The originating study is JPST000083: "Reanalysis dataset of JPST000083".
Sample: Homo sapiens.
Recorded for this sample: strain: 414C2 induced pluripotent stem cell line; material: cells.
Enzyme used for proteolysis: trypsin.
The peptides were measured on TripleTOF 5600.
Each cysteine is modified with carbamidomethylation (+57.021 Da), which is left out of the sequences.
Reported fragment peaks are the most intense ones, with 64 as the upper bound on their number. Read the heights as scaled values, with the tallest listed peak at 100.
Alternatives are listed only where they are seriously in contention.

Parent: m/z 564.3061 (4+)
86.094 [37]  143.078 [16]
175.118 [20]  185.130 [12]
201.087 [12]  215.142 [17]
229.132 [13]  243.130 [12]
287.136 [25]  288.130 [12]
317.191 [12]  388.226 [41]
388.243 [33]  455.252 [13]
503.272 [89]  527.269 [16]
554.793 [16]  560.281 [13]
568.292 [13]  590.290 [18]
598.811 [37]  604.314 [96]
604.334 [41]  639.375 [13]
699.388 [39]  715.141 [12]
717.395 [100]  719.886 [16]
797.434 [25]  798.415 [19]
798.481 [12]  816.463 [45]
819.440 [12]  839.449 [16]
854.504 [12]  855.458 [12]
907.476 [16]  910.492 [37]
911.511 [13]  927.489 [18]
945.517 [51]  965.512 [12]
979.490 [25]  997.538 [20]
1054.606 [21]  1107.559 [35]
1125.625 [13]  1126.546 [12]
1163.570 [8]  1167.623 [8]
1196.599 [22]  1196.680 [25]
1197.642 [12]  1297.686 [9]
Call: AAELFHQLSQALEVLTDAAAR
Confidence in the match: 0.90
Mods: none
Theoretical neutral mass: 2253.1753 Da
Share of listed intensity explained: 57%
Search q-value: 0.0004
Source protein: DnaJ homolog subfamily C member 17 (DNAJC17, Q9NVM6)
Residues: 49-69
Taxon: Homo sapiens
Observed mass: 2253.195 Da
Residues whose order the peaks leave open: A1-L8, S9-A11, T16-D17
Ions assigned: 86.094 (immonium L/I); 175.118 (y1); 185.130 (internal-AL); 201.087 (internal-AE); 215.142 (internal-LT); 229.132 (y2-NH3); 243.130 (y5-H2O^2+); 287.136 (internal-SQA); 317.191 (y3); 388.226 (y4); 590.290 (b11-NH3^2+); 598.811 (b11^2+); 604.314 (y6); 699.388 (y7-H2O); 717.395 (y7); 719.886 (b13^2+); 816.463 (y8); 910.492 (b8); 927.489 (y9-H2O); 945.517 (y9); 979.490 (b9-H2O); 1107.559 (b10-H2O); 1196.599 (b11)